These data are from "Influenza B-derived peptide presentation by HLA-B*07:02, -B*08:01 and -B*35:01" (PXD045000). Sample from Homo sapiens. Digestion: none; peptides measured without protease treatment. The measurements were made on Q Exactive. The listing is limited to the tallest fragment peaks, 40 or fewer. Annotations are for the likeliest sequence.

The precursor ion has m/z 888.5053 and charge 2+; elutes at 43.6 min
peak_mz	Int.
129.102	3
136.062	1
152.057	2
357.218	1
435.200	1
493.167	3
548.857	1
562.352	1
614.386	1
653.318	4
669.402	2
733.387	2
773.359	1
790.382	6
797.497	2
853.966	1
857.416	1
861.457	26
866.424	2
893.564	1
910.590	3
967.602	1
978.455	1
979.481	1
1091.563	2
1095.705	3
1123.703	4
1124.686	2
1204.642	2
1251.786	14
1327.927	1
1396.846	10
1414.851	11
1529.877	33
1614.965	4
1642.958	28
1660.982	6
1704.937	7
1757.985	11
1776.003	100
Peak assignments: 653.318 (y5), 866.424 (y8), 669.402 (b6), 797.497 (b7), 910.590 (b8), 967.602 (b9), 1123.703 (b11), 562.352 (b11++), 1251.786 (b12), 1414.851 (b13), 1529.877 (b14), 1642.958 (b15), 893.564 (b8-NH3), 1396.846 (b13-H2O), 1614.965 (a15), 1776.003 (precursor)
Interpretation: VSRVLNKLGGVKYDID (prob. 99%)
Modified residues: none
Formula: C79H134N22O24
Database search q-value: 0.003
From protein: Copper transport protein ATOX1 (ATOX1, O00244)